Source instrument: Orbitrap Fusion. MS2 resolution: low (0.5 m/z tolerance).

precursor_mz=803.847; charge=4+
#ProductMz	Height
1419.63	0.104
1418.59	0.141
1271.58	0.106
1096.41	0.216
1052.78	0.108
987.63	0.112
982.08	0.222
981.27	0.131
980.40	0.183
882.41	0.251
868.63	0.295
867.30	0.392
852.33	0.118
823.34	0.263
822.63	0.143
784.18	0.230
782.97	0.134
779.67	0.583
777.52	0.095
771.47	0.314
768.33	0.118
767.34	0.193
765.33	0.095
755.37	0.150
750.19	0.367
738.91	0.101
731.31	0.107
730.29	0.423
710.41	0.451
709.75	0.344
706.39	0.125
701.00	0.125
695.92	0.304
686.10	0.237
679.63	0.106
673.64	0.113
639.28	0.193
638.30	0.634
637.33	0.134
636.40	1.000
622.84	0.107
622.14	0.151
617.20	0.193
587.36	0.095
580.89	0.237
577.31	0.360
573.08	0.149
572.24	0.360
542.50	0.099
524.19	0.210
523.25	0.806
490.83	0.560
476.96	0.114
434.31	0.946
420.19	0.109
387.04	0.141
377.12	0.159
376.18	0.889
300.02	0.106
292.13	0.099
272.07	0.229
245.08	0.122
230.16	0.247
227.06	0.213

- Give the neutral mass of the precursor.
  3211.359 Da, obtained as 4 × (m/z − 1.00728).

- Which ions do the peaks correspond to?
  y1	376.18
y2	523.25
y3	638.30
y4	767.34
y5	882.41
b3	617.20
b4	730.29
b5	867.30
b5^2+	434.31
b6	980.40
b6^2+	490.83
b7^2+	572.24
b8	1271.58
b8^2+	636.40
b9	1418.59
b9^2+	709.75
b11^2+	823.34
precursor-H3PO4^4+	779.67
y1 isotope	377.12
y2 isotope	524.19
y3 isotope	639.28
b4 isotope	731.31
y4 isotope	768.33
b6 isotope	981.27
b9 isotope	1419.63

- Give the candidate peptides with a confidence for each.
  1. [TMT6plex]-EEEIHIYQFPEC[Carbamidomethyl]DS[Phospho]DEDEDFK[TMT6plex] [0.99]

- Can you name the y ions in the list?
  y1, y2, y3, y4 and y5.

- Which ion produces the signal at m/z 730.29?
  That peak, m/z 730.29, is b4: the first 4 residues (EEEI), charge 1+.

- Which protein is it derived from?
  Septin-1 (SEPTIN1, Q8WYJ6), residues 198 to 218.

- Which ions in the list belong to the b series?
  b3, b4, b5, b6, b7, b8, b9 and b11.